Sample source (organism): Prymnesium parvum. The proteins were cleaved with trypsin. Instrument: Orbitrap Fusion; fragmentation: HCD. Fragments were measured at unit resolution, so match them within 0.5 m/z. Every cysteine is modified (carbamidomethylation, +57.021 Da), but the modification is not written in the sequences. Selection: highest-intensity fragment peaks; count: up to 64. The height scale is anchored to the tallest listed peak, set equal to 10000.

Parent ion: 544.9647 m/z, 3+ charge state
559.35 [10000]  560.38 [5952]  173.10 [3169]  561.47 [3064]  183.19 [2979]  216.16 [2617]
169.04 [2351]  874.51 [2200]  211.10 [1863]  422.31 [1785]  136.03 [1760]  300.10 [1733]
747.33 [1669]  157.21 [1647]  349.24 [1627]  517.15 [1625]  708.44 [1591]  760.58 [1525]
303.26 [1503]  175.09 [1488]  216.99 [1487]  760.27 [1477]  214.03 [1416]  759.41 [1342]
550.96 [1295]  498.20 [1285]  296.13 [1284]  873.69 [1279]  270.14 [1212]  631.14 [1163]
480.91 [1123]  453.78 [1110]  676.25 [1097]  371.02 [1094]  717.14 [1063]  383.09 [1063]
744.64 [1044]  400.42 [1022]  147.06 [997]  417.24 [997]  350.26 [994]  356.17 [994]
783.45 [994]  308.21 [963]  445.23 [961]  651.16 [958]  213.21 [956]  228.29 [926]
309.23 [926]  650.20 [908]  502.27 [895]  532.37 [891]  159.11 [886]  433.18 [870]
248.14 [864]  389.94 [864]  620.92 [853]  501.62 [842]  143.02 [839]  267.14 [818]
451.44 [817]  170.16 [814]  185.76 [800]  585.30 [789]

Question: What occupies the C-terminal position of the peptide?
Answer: K = lysine.

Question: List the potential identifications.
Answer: NTVSDMIISIPITTK
Conf.: confident

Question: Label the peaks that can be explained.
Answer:
147.06: y1
248.14: y2
349.24: y3
559.35: y5
759.41: y7
760.27: y14^2+
216.16: b2
517.15: b5
874.51: b8

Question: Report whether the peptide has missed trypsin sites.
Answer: Missed sites: 0.

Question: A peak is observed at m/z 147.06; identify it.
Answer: The peak at m/z 147.06 is the ion y1, which here means the last residue (K), charge 1+.

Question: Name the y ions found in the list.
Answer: y1, y2, y3, y5, y7 and y14.